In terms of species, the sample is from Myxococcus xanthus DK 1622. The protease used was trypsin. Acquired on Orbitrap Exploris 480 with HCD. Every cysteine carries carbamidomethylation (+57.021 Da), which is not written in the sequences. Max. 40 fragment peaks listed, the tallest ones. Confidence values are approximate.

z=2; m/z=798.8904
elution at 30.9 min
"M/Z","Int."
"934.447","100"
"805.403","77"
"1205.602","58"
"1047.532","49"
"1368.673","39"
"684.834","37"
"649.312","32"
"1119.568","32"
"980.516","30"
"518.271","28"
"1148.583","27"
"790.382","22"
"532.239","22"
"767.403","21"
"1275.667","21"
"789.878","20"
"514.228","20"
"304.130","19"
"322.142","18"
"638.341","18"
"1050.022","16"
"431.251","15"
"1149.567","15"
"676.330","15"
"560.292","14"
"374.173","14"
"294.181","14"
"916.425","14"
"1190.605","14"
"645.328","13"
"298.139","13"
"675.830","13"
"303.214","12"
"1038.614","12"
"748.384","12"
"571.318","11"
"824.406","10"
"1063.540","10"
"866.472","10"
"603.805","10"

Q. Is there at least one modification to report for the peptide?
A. No reportable modification.

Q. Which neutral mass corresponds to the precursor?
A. Neutral mass = 2 × (m/z − 1.00728) = 1595.766 Da.

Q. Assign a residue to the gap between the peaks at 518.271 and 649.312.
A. Observed 131.041, residue mass 131.040, matched to methionine (M).

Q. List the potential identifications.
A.
#1 EVYGTIEGVMSHFK, 99%

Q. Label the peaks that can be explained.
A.
294.18 y2
304.13 YGT-H2O internal
322.14 YGT internal
374.17 b3-H2O
518.27 y4
532.24 b5-H2O
645.33 b6-H2O
649.31 y5
675.83 y12-H2O++
676.33 y12-NH3++
684.83 y12++
748.38 y6
789.88 precursor-H2O++
790.38 precursor-NH3++
805.40 y7
916.43 y8-H2O
934.45 y8
1047.53 y9
1148.58 y10
1205.60 y11
1368.67 y12

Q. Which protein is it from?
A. NADH-quinone oxidoreductase subunit D (nuoD, Q1D8S7), residues 322 to 335.